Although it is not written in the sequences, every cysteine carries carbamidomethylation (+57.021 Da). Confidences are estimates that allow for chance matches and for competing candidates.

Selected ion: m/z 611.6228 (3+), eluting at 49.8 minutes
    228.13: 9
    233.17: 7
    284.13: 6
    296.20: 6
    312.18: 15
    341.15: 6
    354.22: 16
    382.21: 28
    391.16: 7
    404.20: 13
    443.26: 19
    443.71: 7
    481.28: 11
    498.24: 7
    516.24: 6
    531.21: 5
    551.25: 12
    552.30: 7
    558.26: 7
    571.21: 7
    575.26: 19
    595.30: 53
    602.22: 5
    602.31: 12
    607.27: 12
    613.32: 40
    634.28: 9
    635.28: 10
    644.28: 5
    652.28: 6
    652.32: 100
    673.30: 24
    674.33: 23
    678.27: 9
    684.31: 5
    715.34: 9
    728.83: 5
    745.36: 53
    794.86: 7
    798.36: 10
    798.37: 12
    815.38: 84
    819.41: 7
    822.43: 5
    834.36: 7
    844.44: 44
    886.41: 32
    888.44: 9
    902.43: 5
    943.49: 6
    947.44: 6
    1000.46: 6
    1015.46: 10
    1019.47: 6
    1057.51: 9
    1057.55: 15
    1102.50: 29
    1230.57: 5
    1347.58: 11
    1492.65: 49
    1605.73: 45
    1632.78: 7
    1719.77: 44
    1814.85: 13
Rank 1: INLFDQSEAYGPADHR, probability 99%
Modifications: none | Monoisotopic mass: 1831.8489 Da | Error: -1.3 ppm | Matched intensity: 52% | Backbone bonds with an ion: 13 of 15 | Observed mass: 1831.847 Da | Residues whose order the peaks leave open: A13-D14, H15-R16
Ion assignments: 652.32 y6 | 815.38 y7 | 595.30 y5 | 1492.65 y13 | 1605.73 y14 | 1719.77 y15 | 886.41 y8 | 1102.50 y10 | 673.30 y12(2+) | 312.18 y2 | 607.27 y11-NH3(2+) | 798.36 y7-NH3 | 1015.46 y9 | 635.28 y6-NH3 | 443.71 y8(2+) | 498.24 y4 | 391.16 int. FDQ | 794.86 y14-NH3(2+) | 947.44 b8 | 284.13 int. PAD | 1000.46 b9-H2O | 1230.57 y11

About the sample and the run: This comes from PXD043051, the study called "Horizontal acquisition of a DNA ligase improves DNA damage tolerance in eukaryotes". Species of origin: Adineta vaga. Recorded for this sample: material: whole animal soluble protein extract. The digestion used trypsin. Instrument: timsTOF Pro.